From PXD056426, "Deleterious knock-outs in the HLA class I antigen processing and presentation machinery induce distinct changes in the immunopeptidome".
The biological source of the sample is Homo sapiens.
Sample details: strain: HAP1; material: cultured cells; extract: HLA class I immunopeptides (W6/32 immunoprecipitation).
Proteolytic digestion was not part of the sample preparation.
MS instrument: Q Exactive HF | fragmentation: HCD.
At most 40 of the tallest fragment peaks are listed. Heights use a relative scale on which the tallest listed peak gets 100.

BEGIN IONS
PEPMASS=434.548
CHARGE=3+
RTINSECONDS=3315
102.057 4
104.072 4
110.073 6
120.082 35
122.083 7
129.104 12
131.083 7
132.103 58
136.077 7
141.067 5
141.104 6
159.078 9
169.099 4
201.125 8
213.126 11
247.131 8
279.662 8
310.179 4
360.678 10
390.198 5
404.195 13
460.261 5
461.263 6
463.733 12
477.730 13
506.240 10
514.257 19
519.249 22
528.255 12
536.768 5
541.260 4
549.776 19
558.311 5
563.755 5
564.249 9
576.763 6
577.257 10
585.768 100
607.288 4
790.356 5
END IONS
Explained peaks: 132.103 is y1, 247.131 is y2, 564.249 is b4, 360.678 is b5^2, 404.195 is b6^2, 477.730 is b7^2, 528.255 is b8^2, 585.768 is b9^2, 790.356 is b6-NH3, 519.249 is b8-H2O^2, 576.763 is b9-H2O^2, 577.257 is b9-NH3^2, 506.240 is DRSF internal, 102.057 is imm(E), 120.082 is imm(F), 136.077 is imm(Y)
Peptide: REYDRSFTDL [0.99]
Theoretical neutral mass: 1300.6048 Da
Matched intensity: 64%
Bond coverage: 6 of 9
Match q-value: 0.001
Source protein: Atypical kinase COQ8A, mitochondrial (COQ8A, Q8NI60)
Species: Homo sapiens
Observed mass: 1300.622 Da
Residues whose order the peaks leave open: R1-D4